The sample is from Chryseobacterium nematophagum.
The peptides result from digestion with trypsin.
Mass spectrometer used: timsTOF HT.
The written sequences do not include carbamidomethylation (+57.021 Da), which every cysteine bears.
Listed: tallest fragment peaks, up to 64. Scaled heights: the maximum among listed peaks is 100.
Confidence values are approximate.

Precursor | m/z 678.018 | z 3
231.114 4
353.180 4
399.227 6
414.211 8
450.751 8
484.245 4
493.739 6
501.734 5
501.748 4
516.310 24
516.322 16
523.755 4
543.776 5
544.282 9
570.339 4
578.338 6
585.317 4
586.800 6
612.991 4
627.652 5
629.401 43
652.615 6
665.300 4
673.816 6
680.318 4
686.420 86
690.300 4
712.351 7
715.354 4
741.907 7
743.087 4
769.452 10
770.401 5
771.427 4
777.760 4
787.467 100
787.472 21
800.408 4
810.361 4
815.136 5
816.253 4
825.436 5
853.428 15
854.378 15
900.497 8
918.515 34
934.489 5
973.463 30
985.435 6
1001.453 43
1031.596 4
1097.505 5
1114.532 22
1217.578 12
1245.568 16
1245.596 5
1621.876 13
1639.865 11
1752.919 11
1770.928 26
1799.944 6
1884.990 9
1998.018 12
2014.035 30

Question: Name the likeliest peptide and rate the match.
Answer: FNMGKEFFLMTGLGLQAK
Est. probability: 0.99

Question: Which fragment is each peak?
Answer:
516.310: y5
629.401: y6
686.420: y7
787.467: y8
918.515: y9
1031.596: y10
1639.865: y15
1770.928: y16
1884.990: y17
854.378: b7
1001.453: b8
1114.532: b9
1245.568: b10
673.816: b11++
769.452: y8-H2O
900.497: y9-H2O
450.751: y9-H2O++
1621.876: y15-H2O
1752.919: y16-H2O
934.489: y17-NH3++
690.300: b6-NH3
1097.505: b9-NH3
665.300: b11-NH3++
973.463: a8
1217.578: a10

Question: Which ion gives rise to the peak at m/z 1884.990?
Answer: m/z 1884.990, ion y17, the last 17 residues (NMGKEFFLMTGLGLQAK), charge 1+.